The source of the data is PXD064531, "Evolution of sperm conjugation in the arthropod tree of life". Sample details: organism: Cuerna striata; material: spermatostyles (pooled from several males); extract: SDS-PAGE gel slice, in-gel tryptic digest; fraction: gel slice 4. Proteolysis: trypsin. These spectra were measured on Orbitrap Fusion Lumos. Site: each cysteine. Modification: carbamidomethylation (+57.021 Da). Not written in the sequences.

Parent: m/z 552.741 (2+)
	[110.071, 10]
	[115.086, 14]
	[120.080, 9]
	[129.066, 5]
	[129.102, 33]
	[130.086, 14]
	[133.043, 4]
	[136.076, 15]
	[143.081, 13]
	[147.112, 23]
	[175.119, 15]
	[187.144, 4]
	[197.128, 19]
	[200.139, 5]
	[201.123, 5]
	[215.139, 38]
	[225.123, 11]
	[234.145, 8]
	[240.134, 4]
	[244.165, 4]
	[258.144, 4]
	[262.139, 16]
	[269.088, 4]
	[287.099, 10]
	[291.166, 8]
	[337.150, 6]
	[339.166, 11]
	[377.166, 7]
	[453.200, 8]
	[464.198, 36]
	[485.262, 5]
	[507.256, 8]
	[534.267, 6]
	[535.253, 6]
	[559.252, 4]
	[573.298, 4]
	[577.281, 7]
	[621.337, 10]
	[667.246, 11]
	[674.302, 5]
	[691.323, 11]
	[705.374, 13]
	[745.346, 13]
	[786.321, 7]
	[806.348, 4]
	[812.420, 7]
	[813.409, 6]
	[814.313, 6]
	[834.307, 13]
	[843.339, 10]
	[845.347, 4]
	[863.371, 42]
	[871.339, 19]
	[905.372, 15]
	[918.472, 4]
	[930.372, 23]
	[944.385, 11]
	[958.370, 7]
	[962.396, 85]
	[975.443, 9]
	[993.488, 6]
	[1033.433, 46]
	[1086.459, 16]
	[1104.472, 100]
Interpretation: AAGCGDIFGSK with a sodium ion in place of a proton (+21.982 Da); the site is not settled
Assignment confidence: strong, 90%
Other contenders: n/a
Annotation:
mz,ion
115.09,a2
120.08,Imm-F
129.10,y1-H2O
130.09,y1-NH3
133.04,Imm-C(cam)
143.08,b2
147.11,y1
234.15,y2
291.17,y3
667.25,b7
745.35,y7
786.32,a8
814.31,b8
843.34,a9
871.34,b9
905.37,y8
930.37,a10
944.39,y9-H2O
958.37,b10
962.40,y9
1033.43,y10
1104.47,precursor